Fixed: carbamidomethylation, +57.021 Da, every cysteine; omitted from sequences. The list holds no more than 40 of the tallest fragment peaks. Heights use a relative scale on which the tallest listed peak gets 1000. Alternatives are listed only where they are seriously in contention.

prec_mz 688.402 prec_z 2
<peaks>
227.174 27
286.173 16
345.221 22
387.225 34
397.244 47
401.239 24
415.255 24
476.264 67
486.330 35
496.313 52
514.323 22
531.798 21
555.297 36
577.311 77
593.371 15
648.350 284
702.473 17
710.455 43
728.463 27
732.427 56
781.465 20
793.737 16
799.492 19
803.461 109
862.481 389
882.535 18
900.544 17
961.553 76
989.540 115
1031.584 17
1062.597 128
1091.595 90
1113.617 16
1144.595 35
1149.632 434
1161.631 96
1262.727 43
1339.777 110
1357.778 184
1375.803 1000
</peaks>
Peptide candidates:
* ILSTVK(+86.04)ATMLGR | 0.90
PTMs: hydroxyisobutyrylation on K6 | Calculated mass: 1374.7905 Da | Cleavages seen: 9 of 11 | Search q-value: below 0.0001 | Protein's organism: Mus musculus | Order not shown by the fragments: L10-R12
Fragment matches: 227.17 is b2+; 286.17 is K(+86.04)A internal; 345.22 is y3+; 387.23 is K(+86.04)AT internal; 397.24 is b4-H2O+; 401.24 is LSTV internal; 415.26 is b4+; 476.26 is y4+; 486.33 is a5+; 496.31 is b5-H2O+; 514.32 is b5+; 531.80 is y9++; 577.31 is y5+; 648.35 is y6+; 710.46 is b6-H2O+; 728.46 is b6+; 799.49 is b7+; 862.48 is y7+; 882.54 is b8-H2O+; 900.54 is b8+; 961.55 is y8+; 1031.58 is b9+; 1062.60 is y9+; 1149.63 is y10+; 1262.73 is y11+; 1375.80 is precursor+

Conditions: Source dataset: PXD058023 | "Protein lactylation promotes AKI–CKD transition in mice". Origin (species): Mus musculus. The sample: material: kidney. Proteolysis: trypsin. The spectra were recorded on timsTOF Pro. Multiply charged fragments may be listed at their singly charged m/z, since the data were charge-deconvoluted.